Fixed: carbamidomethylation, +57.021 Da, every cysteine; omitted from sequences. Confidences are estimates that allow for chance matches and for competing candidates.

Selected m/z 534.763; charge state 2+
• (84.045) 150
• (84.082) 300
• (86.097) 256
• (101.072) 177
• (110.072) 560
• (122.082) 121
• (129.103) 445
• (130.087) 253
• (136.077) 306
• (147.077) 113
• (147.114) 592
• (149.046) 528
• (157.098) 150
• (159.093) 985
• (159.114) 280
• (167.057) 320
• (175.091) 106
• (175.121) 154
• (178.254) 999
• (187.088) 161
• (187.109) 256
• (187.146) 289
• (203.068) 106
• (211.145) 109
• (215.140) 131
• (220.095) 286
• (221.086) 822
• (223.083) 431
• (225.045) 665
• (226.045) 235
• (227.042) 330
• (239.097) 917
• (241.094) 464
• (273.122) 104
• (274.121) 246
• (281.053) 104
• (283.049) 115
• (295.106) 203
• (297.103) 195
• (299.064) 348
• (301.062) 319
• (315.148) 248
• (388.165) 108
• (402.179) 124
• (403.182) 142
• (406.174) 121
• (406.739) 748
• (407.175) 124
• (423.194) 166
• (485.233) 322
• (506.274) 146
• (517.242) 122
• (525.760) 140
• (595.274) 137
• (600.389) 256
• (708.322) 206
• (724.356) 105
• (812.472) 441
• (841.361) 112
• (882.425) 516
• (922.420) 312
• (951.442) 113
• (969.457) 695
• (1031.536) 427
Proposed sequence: VSGTLDTPEK with a sodium ion in place of a proton (+21.982 Da); the site is not settled
Est. probability: 90%
Other possibilities: none in contention
Protein match: MKI67 FHA domain-interacting nucleolar phosphoprotein (NIFK, Q9BYG3); Location: 217-226
Marked peaks:
y9	969.457
y1	147.114
y8	882.425
y1-H2O	129.103
y9++	485.233
b9	922.420
Imm-K-NH3	84.082
a2	159.114
b2	187.109
Imm-L/I	86.097
y1-NH3	130.087
Imm-E-H2O	84.045
precursor-H2O++	525.760
b6	595.274
y9-H2O	951.442
y6	724.356

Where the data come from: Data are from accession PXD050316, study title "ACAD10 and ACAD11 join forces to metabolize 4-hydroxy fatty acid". Taxon: Homo sapiens. Digest: trypsin. Which instrument and fragmentation? Orbitrap Fusion Lumos and HCD.